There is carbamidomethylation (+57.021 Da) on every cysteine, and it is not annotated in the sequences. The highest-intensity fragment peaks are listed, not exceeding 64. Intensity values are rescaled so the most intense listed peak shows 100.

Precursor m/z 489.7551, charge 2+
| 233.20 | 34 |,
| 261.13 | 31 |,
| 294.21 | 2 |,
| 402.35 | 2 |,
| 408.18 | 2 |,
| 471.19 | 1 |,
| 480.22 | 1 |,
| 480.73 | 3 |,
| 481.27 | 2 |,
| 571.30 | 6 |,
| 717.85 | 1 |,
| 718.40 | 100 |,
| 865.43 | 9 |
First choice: LFFNYFK
Estimated probability: 98%
Chemical formula: C52H67N9O10 | Precursor mass error: -5.6 ppm | Explained intensity: 96% | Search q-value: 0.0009 | Taxon: Prymnesium parvum | Neutral mass: 977.496 Da
Explained peaks:
m/z 294.21: y2
m/z 571.30: y4
m/z 718.40: y5
m/z 865.43: y6
m/z 261.13: b2
m/z 408.18: b3
m/z 233.20: a2
m/z 480.73: p-18^2

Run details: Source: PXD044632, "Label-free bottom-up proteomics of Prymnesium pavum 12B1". Taxonomy: Prymnesium parvum. Recorded for this sample: strain: 12B1; material: lyophilized cell pellet; extract: tryptic peptides (urea/SDS lysate). Digested with trypsin. Instrument: Orbitrap Fusion, CID. Fragment tolerance: 0.5 m/z.